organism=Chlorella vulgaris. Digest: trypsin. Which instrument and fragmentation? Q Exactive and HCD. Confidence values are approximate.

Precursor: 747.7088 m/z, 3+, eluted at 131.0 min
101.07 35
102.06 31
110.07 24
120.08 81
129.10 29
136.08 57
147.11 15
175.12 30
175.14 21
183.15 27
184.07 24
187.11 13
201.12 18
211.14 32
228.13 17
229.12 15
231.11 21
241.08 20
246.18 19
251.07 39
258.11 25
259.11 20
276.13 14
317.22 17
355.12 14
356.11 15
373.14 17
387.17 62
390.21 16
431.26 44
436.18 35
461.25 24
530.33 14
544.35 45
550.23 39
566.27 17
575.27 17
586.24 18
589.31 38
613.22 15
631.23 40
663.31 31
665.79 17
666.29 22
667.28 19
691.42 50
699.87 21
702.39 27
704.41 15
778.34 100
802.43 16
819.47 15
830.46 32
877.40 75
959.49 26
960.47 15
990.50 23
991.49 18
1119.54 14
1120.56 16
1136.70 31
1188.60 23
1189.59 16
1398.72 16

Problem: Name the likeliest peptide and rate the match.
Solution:
1. [Gln->pyro-Glu]-QFQEDLVPLTQEQIQASQR (prob. 99%)

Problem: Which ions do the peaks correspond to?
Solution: 101.07 immonium Q, 102.06 immonium E, 120.08 immonium F, 175.12 y1, 231.11 a2, 259.11 b2, 355.12 int(QED-H2O), 373.14 int(QED), 387.17 b3, 390.21 y3, 461.25 y4, 589.31 y5, 613.22 b5-H2O, 631.23 b5, 699.87 y12²⁺, 702.39 y6, 830.46 y7, 959.49 y8, 1188.60 y10, 1398.72 y12

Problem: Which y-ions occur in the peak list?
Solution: y1, y3, y4, y5, y6, y7, y8, y10 and y12.

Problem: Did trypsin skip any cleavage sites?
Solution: It has none.

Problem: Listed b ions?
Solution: b2, b3 and b5.